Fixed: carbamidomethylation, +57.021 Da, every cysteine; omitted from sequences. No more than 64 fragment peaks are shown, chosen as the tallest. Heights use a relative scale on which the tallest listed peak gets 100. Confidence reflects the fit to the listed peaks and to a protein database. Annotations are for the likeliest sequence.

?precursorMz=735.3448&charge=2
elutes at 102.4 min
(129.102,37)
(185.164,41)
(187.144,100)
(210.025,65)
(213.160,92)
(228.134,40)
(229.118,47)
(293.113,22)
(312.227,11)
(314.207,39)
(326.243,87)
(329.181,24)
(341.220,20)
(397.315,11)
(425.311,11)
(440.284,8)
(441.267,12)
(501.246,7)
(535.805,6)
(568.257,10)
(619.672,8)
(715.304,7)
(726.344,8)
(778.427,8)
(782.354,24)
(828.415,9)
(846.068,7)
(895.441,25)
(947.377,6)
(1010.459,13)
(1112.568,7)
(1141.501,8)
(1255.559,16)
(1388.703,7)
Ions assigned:
568.257: y4+
782.354: y6+
895.441: y7+
1010.459: y8+
1141.501: y9+
1255.559: y10+
329.181: b3+
129.102: y1-H2O+
187.144: a2+
726.344: precursor-H2O++
Interpretation: TLNMDIDVEEYK (0.99)
Modified residues: none
Chemical formula: C63H100N14O24S
Precursor error: -0.3 ppm
Matched intensity: 31%
Bond coverage: 6 of 11
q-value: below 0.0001
Taxon: Caenorhabditis elegans
Precursor neutral mass: 1468.675 Da

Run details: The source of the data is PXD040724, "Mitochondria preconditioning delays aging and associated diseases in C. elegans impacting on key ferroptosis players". Organism: Caenorhabditis elegans. Recorded for this sample: material: whole worms; extract: tryptic digest of worm lysate. Proteins were digested with trypsin. What were the spectra measured on? Q Exactive.